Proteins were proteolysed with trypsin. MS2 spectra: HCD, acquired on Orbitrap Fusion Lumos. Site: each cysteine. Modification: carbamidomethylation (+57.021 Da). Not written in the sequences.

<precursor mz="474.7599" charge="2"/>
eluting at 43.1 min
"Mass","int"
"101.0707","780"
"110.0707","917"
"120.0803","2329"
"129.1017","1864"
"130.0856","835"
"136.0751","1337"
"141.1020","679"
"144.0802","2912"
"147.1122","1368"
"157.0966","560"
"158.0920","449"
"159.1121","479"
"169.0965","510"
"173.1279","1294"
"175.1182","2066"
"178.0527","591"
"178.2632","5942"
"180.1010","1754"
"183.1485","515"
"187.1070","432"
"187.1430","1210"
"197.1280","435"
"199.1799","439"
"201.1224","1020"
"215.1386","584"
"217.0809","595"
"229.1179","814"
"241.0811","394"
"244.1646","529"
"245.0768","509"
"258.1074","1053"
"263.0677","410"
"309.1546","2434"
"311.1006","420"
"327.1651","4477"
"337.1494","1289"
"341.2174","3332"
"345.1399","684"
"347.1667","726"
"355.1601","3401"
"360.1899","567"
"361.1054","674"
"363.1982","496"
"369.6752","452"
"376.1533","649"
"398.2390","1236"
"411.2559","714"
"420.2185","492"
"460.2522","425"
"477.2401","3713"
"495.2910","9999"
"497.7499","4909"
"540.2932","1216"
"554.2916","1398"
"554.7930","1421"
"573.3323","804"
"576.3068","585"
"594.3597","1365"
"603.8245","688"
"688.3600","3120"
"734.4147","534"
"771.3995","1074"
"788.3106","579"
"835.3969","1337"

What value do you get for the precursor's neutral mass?
Result 947.505 Da; calc: (m/z − 1.00728) × 2.

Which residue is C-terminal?
Lysine (K).

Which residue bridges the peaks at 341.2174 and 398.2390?
The gap is 57.0216, which matches glycine (G), residue mass 57.0215.

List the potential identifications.
(-17.03)-QGSVVPGPPK, 0.99

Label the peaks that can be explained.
[(101.07, "imm(Q)"), (129.10, "y1-18"), (130.09, "y1-17"), (147.11, "y1"), (244.16, "y2"), (327.17, "a4"), (337.15, "b4-18"), (341.22, "y3"), (355.16, "b4"), (398.24, "y4"), (495.29, "y5"), (594.36, "y6")]

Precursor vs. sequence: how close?
From the calculated m/z, 474.7611, an error of -2.5 ppm follows.

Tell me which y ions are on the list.
y1, y2, y3, y4, y5 and y6.

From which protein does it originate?
Microtubule associated protein 6 (MAP6, A0A8I5NZJ8, Papio anubis), residues 486 to 495.